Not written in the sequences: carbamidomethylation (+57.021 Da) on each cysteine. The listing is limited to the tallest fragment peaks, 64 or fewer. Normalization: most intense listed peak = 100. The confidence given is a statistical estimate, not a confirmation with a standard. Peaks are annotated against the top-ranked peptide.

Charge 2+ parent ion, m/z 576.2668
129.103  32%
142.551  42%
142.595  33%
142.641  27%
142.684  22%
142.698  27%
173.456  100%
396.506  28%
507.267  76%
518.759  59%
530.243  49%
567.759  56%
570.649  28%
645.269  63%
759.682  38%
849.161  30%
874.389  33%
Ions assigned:
y3	507.27
y6	874.39
y7^2	518.76
b4	530.24
b5	645.27
precursor-17^2	567.76
Top hit: DR(+6)HDDYYR(+6) (0.99)
Mods: a heavy SILAC label on R2 and a heavy SILAC label on R8 | Formula: C36[13C]12H66N16O17 | Calculated mass: 1150.5194 Da | Error: -0.3 ppm | Intensity explained: 45% | Protein: Cleavage and polyadenylation specificity factor subunit 6 (CPSF6, Q16630) | Neutral mass: 1150.519 Da

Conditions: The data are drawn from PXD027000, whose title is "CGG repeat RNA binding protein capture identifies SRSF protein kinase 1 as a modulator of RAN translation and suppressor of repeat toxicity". Sample: Homo sapiens. Conditions of this sample: strain: HEK293T; material: cells; extract: FLAG pull-down of PP7-tagged RNA. The proteins had been digested by trypsin. For these measurements the instrument was Orbitrap Fusion and fragmentation was done by HCD.